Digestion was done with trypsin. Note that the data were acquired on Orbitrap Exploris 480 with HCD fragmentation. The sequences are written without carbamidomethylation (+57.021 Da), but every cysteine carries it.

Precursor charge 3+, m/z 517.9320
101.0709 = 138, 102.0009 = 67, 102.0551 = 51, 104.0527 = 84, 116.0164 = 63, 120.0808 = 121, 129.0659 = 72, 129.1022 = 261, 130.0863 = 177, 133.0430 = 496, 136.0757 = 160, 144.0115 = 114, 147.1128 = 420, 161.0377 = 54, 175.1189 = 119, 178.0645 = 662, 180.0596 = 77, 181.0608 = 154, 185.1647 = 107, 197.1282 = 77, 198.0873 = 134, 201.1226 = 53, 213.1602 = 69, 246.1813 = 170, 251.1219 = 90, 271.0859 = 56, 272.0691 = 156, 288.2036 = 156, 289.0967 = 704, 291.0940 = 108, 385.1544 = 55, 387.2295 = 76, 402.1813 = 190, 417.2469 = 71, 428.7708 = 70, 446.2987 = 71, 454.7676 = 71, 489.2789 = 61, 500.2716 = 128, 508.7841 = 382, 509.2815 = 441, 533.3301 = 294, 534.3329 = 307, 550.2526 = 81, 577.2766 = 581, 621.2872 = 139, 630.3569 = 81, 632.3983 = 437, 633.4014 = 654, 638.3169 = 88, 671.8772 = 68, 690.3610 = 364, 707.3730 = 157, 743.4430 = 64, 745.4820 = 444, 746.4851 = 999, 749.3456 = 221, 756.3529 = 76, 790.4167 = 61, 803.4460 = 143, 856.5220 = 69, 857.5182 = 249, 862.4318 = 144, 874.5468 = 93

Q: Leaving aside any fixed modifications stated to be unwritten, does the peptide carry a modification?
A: None.

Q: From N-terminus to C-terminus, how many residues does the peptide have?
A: The peptide has 12 residues.

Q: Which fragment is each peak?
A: imm(Q) 101.0709, imm(E) 102.0551, imm(C(cam)) 133.0430, imm(Y) 136.0757, y1 175.1189, y2 288.2036, y3 417.2469, b4 550.2526, y4 577.2766, b5 621.2872, y5 690.3610, b6 749.3456, y6 803.4460, b7 862.4318

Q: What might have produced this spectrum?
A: KEEYAQLLCELR
P(correct): 99%

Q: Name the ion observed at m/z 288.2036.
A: m/z 288.2036 is labelled y2, which refers to the last 2 residues (LR), charge 1+.

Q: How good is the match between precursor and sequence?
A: That is an error of -1.4 ppm, since the calculated m/z is 517.9327.

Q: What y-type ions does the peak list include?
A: y1, y2, y3, y4, y5 and y6.

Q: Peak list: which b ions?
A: b4, b5, b6 and b7.